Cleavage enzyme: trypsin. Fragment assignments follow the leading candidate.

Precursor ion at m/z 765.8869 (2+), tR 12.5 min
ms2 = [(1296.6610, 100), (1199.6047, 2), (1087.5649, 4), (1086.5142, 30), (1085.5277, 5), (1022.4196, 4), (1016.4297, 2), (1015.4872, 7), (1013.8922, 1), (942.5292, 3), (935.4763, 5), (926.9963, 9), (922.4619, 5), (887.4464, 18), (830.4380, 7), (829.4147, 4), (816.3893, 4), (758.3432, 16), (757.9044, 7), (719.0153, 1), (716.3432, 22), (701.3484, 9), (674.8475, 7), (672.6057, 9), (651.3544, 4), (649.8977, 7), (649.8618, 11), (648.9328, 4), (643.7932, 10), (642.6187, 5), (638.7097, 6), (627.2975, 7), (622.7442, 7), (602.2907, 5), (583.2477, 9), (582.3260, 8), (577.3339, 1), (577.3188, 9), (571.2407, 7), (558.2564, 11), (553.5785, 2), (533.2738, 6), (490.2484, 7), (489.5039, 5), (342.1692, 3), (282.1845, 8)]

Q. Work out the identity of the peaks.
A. 490.2484 -> y4; 716.3432 -> y6; 829.4147 -> y7; 1015.4872 -> y9; 1086.5142 -> y10; 1199.6047 -> y11; 1296.6610 -> y12

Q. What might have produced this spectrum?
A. AYPLAEGLPEDIDK - very strong, 99%